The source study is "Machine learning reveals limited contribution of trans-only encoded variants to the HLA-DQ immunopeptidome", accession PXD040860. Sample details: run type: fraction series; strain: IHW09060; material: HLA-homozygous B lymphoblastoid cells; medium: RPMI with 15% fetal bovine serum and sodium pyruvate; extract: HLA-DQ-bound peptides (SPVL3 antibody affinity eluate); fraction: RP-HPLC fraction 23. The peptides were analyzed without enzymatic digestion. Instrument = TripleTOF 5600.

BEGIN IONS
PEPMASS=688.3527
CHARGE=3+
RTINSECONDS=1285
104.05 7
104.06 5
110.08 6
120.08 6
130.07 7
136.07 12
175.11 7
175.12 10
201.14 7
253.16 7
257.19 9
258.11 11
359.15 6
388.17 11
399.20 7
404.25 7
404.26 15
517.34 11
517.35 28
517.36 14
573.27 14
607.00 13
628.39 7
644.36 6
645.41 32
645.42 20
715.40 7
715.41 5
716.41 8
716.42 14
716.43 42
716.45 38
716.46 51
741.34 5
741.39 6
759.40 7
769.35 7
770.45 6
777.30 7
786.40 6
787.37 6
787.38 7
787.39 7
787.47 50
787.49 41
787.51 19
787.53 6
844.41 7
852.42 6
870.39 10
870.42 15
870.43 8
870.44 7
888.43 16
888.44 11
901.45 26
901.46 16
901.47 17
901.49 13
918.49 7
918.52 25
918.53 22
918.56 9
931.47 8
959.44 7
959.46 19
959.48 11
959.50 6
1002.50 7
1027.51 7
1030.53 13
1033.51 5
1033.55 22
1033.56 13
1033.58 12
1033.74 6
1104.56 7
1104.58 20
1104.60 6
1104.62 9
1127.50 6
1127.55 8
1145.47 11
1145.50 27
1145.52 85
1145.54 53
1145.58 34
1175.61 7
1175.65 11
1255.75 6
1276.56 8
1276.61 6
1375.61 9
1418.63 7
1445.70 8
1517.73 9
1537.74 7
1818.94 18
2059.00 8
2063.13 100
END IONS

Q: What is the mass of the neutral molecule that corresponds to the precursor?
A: Take the m/z, subtract 1.00728, multiply what remains by 3, and you get 2062.036 Da.

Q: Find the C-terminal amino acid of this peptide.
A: That is arginine (R).

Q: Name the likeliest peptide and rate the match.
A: EDLRSWTAADMAAQITKR
Conf.: 99%

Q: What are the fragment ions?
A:
  104.05 immonium M
  175.12 y1
  258.11 int AAD
  359.15 int TAAD
  404.26 y3
  517.35 y4
  573.27 b10^2
  607.00 y16^3
  628.39 y5-NH3
  645.41 y5
  716.45 y6
  769.35 b6-H2O
  770.45 y7-NH3
  787.38 b6
  787.47 y7
  870.42 b7-H2O
  888.43 b7
  901.47 y16-NH3^2
  901.49 y8-NH3
  918.52 y8
  931.47 a8
  959.46 b8
  1002.50 a9
  1030.53 b9
  1033.55 y9
  1104.58 y10
  1127.50 b10-H2O
  1145.52 b10
  1175.61 y11
  1276.56 b11
  1418.63 b13
  1445.70 y13-NH3
  1818.94 y16